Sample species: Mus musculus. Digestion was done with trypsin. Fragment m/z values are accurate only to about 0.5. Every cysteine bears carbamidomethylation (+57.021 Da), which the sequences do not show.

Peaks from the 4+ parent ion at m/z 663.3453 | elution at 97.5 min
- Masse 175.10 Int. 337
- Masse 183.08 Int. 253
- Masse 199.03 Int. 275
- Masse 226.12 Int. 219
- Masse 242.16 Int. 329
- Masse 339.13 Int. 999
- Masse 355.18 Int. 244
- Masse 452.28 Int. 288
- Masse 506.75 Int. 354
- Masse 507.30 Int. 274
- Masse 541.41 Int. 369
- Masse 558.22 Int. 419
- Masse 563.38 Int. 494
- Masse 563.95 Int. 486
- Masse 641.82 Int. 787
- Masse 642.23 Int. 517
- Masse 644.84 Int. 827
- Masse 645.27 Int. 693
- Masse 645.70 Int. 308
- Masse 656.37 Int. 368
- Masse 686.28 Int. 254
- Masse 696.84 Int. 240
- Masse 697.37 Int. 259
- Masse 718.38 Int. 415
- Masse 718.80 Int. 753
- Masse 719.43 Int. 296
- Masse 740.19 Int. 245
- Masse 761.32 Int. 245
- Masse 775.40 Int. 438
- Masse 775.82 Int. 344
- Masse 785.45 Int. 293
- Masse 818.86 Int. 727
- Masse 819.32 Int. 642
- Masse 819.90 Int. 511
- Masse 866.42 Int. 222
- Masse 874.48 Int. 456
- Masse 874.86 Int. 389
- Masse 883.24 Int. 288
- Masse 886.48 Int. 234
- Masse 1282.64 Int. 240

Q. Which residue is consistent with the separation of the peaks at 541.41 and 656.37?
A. Peak-to-peak difference 114.96; matches aspartate (D), residue mass 115.03.

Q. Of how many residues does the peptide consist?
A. Its length is 23 residues.

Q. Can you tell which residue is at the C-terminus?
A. That is arginine (R).

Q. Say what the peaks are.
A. [(175.10, "y1 +R"), (506.75, "y9^2"), (563.38, "y10^2 +L"), (644.84, "y11^2 +Y"), (718.80, "y12^2 +F"), (775.40, "y13^2 +N"), (818.86, "y14^2 +S"), (883.24, "y15^2 +Q"), (242.16, "b2 +KL"), (355.18, "b3 +I"), (541.41, "b5 +SV"), (656.37, "b6 +D"), (886.48, "b8 +TE"), (866.42, "y8-18")]

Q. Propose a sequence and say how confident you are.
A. KLISVDTEQSNFYLQNGPDRIGR
Certainty: near certain

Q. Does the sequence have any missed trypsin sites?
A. No cut occurred after K1 and R20, so the count is 2.

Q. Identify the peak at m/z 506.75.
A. The ion observed at m/z 506.75 is y9^2. It represents the last 9 residues (QNGPDRIGR), charge 2+.